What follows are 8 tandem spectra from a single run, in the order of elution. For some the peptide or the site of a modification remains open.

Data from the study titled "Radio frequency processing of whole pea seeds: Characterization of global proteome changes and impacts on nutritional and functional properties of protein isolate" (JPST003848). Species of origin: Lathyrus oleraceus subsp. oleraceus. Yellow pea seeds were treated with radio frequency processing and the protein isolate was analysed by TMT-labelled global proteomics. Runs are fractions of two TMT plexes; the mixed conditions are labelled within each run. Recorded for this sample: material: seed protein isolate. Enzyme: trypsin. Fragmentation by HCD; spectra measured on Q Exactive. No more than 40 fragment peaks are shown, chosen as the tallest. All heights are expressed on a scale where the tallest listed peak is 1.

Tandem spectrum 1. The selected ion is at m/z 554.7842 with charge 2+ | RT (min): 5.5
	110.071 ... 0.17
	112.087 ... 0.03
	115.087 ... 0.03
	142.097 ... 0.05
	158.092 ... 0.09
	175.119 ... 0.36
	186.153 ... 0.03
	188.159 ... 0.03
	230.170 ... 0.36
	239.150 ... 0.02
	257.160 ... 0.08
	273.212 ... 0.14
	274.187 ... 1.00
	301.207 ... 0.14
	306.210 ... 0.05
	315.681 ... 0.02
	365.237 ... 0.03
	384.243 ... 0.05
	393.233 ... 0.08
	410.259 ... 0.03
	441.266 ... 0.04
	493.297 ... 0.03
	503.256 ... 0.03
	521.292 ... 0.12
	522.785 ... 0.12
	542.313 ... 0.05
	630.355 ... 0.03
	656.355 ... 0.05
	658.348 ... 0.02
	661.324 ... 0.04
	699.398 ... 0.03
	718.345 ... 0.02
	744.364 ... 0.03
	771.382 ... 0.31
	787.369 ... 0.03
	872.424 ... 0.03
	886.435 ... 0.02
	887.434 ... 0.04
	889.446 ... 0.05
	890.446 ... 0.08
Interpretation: (tmt)-AM(ox)GTNDVR (99%)
Order not shown by the fragments: G3-T4, N5-D6
Peak assignments:
274.187,y2+
175.119,y1+
230.170,tag ion
771.382,b6-CH4SO+
301.207,b1+
273.212,a1+
522.785,p-CH4SO++
158.092,y1-NH3+
257.160,y2-NH3+
384.243,b2-CH4SO+
656.355,b5-CH4SO+
542.313,b4-CH4SO+
441.266,b3-CH4SO+
661.324,y6+
503.256,y4+
112.087,immonium R-NH3
744.364,y7-CH4SO+

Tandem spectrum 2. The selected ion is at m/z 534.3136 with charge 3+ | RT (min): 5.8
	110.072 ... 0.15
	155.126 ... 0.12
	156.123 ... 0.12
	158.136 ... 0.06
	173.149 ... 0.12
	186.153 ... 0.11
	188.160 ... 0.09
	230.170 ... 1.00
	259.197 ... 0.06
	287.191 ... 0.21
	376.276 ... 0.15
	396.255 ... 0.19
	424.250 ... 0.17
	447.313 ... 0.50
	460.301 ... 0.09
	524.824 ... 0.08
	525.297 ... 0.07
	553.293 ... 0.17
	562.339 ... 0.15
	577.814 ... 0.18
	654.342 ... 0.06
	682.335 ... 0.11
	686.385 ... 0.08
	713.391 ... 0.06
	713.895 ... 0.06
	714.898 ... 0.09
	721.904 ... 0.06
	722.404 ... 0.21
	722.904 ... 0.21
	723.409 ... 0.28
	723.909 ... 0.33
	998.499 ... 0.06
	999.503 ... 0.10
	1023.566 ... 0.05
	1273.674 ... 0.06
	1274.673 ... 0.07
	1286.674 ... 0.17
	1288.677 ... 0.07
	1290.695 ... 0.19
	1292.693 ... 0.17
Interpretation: (tmt)-GHEEK(tmt)DAK(tmt) (99%)
Order not shown by the fragments: none
Peak assignments:
230.170,tag ion
447.313,y2+
287.191,b1+
396.255,a2+
577.814,b6++
424.250,b2+
553.293,b3+
110.072,immonium H
562.339,y3+
376.276,y1+
682.335,b4+
460.301,y4++
524.824,y5++
525.297,a3+
259.197,a1+
654.342,a4+

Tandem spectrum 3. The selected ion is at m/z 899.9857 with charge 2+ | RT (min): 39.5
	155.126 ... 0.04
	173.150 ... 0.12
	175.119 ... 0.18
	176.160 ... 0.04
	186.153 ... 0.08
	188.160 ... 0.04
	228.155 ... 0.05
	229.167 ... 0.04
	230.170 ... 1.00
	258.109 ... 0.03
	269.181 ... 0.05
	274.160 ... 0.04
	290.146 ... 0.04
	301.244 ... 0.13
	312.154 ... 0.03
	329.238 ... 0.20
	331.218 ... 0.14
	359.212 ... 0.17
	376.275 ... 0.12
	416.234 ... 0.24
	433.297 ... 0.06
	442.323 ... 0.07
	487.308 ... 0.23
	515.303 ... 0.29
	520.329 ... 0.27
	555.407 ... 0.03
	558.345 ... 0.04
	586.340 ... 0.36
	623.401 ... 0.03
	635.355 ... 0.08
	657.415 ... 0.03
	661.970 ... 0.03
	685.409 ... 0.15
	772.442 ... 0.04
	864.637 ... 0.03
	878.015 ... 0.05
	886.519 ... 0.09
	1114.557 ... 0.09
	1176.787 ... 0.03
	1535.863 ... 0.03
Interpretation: (tmt)-EGVAVSQTYDSGK(tmt) (99%)
Order not shown by the fragments: Q7-Y9
Peak assignments:
230.170,tag ion
586.340,b4+
515.303,b3+
520.329,y3+
416.234,b2+
487.308,a3+
359.212,b1+
685.409,b5+
331.218,a1+
376.275,y1+
1114.557,y8+
635.355,y4+
433.297,y2+
772.442,b6+
558.345,a4+
657.415,a5+

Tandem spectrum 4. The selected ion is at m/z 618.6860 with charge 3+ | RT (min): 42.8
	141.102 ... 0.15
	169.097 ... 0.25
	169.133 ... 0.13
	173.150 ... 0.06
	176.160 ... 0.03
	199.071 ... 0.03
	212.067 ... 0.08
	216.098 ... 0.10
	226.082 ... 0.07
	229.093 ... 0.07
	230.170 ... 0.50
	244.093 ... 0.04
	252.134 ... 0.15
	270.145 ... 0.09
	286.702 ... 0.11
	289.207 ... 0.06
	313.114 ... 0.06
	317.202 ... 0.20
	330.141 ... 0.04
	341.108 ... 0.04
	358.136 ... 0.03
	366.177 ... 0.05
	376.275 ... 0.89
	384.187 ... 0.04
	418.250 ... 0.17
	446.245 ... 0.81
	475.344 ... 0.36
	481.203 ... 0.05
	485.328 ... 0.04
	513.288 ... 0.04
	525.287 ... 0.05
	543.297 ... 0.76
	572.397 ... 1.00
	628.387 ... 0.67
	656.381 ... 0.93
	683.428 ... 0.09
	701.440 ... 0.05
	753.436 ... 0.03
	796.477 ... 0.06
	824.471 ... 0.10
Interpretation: (tmt)-SEPIPATNNEPVK(tmt) (99%)
Order not shown by the fragments: T7-N9
Peak assignments:
572.397,y3+
656.381,b4+
376.275,y1+
446.245,b2+
543.297,b3+
628.387,a4+
230.170,tag ion
475.344,y2+
169.097,internal PA
317.202,b1+
418.250,a2+
252.134,internal PAT-H2O
141.102,internal PA-CO
286.702,y3++
216.098,internal TN
824.471,b6+
270.145,internal PAT
683.428,y4-H2O+
229.093,internal NN
226.082,internal NE-H2O
796.477,a6+
289.207,a1+
525.287,b3-H2O+
701.440,y4+
244.093,internal NE
330.141,internal TNN
384.187,internal PATN
513.288,y12+++
753.436,b5+
358.136,internal NNE

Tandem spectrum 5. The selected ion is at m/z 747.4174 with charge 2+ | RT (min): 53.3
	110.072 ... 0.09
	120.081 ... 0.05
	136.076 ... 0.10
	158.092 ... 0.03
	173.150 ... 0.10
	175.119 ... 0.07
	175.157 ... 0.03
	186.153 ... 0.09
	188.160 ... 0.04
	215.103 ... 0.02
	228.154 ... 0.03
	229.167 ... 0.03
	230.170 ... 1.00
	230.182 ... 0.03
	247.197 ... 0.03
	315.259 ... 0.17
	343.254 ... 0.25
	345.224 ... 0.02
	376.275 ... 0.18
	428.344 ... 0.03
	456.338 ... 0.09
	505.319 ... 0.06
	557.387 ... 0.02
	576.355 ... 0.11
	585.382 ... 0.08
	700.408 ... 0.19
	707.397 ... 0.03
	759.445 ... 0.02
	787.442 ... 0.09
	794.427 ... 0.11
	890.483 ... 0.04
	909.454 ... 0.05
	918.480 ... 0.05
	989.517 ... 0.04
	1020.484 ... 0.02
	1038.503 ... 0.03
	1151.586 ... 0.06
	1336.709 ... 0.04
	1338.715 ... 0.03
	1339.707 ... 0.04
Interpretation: (tmt)-LLEDSMAEK(tmt) (99%)
Order not shown by the fragments: none
Peak assignments:
230.170,tag ion
343.254,b1+
700.408,b4+
376.275,y1+
315.259,a1+
576.355,y3+
794.427,y5+
456.338,b2+
787.442,b5+
585.382,b3+
1151.586,y8+
505.319,y2+
909.454,y6+
918.480,b6+
890.483,a6+
989.517,b7+
1038.503,y7+
707.397,y4+
428.344,a2+
759.445,a5+
1020.484,y7-H2O+
557.387,a3+

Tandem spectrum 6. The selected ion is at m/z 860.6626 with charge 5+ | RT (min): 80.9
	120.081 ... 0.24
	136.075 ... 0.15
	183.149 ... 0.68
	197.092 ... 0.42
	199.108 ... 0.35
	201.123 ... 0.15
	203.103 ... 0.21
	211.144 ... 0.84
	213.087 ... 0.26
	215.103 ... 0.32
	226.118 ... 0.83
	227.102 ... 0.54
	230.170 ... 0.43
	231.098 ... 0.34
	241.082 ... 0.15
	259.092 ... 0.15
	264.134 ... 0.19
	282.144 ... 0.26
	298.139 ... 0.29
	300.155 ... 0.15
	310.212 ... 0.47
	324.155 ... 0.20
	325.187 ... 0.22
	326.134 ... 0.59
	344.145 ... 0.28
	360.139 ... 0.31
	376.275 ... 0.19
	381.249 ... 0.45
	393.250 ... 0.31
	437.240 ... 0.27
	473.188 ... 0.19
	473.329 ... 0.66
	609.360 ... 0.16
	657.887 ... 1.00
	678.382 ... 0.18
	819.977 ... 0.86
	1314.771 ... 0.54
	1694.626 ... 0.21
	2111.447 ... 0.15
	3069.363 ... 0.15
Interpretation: (ac)-ATEEPIVAVESVPEPIVTEPTTVTEPQVPEK(tmt)EEPK(tmt) (60%)
Peak assignments:
657.887,y7++
819.977,y10++
473.329,y2+
326.134,b3-H2O+
1314.771,y7+
310.212,internal PIV
381.249,internal PIVA
230.170,tag ion
197.092,b2-H2O+
215.103,b2+
360.139,internal TEE
344.145,b3+
437.240,internal PEPI
282.144,internal AVE-H2O
325.187,internal PQV
324.155,internal PEP
376.275,y1+
473.188,b4+
609.360,y6++
300.155,internal AVE

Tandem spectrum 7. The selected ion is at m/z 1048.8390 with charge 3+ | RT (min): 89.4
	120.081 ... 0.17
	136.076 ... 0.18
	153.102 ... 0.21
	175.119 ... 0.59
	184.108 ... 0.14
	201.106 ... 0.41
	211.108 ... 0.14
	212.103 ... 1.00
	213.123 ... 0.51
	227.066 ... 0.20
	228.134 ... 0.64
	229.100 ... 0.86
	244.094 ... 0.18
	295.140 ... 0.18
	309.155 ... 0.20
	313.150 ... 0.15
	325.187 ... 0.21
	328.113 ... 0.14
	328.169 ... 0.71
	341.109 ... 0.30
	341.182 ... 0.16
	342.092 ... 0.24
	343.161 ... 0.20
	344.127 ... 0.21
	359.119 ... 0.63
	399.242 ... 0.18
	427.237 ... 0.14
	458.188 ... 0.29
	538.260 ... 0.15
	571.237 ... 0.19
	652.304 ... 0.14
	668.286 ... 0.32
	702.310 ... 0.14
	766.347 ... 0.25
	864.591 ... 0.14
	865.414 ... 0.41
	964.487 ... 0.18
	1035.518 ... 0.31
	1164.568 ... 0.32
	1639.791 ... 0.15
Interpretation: (ac)-AVQDDPMVVPNLSPPNTYEAVVNGGTFDR (90%)
Order not shown by the fragments: A1-V2, M7-P14, P15-Y18, T26-D28
Peak assignments:
328.169,internal PMV
359.119,internal QDD
175.119,y1+
213.123,b2+
865.414,y8+
668.286,b6+
1164.568,y11+
1035.518,y10+
458.188,internal VQDD
766.347,y7+
325.187,internal PNL
344.127,internal DPM
343.161,internal VQD
309.155,internal PPN
571.237,b5+
964.487,y9+
295.140,internal PNT-H2O
136.076,immonium Y
120.081,immonium F
341.182,b3+
313.150,internal PNT
1639.791,y15+
538.260,y4+
702.310,internal PPNTYE
652.304,y6+
328.113,internal DDP
427.237,internal PMVV

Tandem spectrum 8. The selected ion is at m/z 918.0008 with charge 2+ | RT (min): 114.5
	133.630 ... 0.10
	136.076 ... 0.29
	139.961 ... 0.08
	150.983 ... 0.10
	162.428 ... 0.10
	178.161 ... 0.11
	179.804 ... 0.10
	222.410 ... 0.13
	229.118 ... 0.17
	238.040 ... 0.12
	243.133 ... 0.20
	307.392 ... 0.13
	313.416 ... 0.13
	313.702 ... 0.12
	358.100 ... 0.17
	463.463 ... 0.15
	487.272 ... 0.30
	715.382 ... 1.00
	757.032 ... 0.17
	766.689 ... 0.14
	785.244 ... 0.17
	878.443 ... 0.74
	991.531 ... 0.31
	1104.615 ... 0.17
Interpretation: (tmt)-QEIDYLLELIDEI (90%)
Order not shown by the fragments: Q1-E2, I3-D4, E8-I13
Peak assignments:
715.382,b4+
878.443,b5+
991.531,b6+
487.272,b2+
136.076,immonium Y
243.133,y2-H2O+
1104.615,b7+
229.118,internal ID